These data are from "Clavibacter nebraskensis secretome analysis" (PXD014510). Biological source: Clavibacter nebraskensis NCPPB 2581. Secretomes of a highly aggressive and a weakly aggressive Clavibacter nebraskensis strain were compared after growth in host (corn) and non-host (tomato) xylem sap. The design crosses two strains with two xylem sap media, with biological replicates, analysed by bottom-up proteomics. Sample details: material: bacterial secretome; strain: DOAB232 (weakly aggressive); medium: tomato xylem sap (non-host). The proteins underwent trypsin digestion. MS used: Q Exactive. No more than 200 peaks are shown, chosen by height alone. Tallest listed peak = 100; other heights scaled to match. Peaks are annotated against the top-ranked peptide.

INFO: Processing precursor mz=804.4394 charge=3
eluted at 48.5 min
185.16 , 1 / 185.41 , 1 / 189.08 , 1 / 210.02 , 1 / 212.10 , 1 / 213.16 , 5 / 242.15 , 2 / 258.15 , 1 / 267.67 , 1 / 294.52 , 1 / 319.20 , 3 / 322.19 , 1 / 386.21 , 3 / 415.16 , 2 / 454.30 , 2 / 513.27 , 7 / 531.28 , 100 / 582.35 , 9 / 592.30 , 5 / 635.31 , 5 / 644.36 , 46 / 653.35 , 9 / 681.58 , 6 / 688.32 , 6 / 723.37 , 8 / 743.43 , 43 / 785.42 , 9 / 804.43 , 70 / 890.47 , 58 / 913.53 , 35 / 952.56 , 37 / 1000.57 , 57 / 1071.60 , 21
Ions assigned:
a2+ 185.16
b2+ 213.16
internal IQ 242.15
internal SGL 258.15
y3+ 319.20
b4+ 454.30
y5-H2O+ 513.27
y5+ 531.28
y6+ 644.36
y7+ 743.43
y9+ 913.53
y10+ 1000.57
y11+ 1071.60
Likeliest peptide: IVIQQVEAEQTTASGLVIPDTAK [90%]
Elemental formula: C105H179N27O37
Error: +0.4 ppm
Backbone bonds with an ion: 9 of 22